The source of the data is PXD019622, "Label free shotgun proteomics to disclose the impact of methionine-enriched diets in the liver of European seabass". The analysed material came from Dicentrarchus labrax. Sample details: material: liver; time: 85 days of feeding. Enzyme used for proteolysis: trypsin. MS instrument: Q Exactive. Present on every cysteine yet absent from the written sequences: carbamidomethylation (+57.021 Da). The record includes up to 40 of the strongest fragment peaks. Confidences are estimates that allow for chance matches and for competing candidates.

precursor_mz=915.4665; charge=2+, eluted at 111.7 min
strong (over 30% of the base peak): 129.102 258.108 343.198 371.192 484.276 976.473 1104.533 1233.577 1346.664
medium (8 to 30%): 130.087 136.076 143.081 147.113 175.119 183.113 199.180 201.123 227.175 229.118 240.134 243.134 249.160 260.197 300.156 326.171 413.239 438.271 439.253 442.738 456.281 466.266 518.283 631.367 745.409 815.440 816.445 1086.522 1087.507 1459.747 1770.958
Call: AADLLLEQCANLEELK, 0.99
Mods: only the fixed ones | Formula: C78H132N20O28S | Calculated mass: 1828.9241 Da | Precursor mass error: -3.1 ppm | Intensity explained: 83% | Precursor neutral mass: 1828.918 Da
Annotation:
y1-H2O+	129.102
y1-NH3+	130.087
b2+	143.081
y1+	147.113
int. LL-CO	199.180
int. DL-CO	201.123
int. LL	227.175
int. DL	229.118
int. LE	243.134
b3+	258.108
y2+	260.197
int. ADL	300.156
a4+	343.198
b4+	371.192
int. ADLL	413.239
a5+	456.281
b5-H2O+	466.266
b5+	484.276
y4+	518.283
y5+	631.367
y6+	745.409
y7+	816.445
y8+	976.473
y9-H2O+	1086.522
y9-NH3+	1087.507
y9+	1104.533
y10+	1233.577
y11+	1346.664
y12+	1459.747